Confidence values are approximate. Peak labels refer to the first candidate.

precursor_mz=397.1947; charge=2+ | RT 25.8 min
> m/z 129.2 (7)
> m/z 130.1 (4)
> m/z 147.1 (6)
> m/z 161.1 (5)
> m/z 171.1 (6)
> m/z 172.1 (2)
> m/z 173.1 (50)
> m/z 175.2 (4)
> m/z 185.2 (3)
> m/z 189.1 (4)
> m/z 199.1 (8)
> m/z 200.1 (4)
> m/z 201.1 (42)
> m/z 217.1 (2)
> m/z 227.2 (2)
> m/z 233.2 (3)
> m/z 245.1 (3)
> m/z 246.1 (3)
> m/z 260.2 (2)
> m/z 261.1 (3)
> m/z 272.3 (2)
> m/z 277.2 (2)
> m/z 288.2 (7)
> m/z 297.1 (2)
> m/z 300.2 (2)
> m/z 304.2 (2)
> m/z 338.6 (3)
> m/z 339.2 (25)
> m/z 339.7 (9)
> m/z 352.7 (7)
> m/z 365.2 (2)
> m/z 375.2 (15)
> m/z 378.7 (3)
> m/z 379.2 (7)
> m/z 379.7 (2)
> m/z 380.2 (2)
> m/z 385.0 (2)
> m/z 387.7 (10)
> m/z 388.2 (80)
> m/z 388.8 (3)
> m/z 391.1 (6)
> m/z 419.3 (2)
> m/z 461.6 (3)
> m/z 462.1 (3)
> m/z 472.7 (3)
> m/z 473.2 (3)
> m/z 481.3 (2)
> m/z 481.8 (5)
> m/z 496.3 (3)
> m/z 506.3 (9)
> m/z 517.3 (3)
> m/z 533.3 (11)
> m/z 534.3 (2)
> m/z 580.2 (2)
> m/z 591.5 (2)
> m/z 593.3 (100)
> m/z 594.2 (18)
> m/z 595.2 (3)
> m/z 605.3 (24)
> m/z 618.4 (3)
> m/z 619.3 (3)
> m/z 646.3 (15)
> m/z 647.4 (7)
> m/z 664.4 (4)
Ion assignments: 175.2 -> y1, 246.1 -> y2, 375.2 -> y3, 506.3 -> y4, 593.3 -> y5, 201.1 -> b2, 288.2 -> b3, 419.3 -> b4, 619.3 -> b6, 173.1 -> a2, 260.2 -> a3, 388.2 -> prec-H2O++, 594.2 -> y5 isotope
Sequence: SLSMEAR
Reliability: 0.90
Competing matches: none found
PTMs: none | Calculated mass: 792.3800 Da | Mass error: -6.5 ppm | Matched intensity: 57% | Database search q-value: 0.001 | Protein: 3-isopropylmalate dehydratase (AB1Y20_018241, A0AB34JRF4) | Taxon: Prymnesium parvum | Observed mass: 792.375 Da

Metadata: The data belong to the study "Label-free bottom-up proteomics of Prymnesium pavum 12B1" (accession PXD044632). Species of origin: Prymnesium parvum. Sample conditions: strain: 12B1; material: lyophilized cell pellet; extract: tryptic peptides (urea/SDS lysate). Protease for the digest: trypsin. MS2 spectra: CID, acquired on Orbitrap Fusion. The fragment scans are low resolution (about ±0.5 m/z).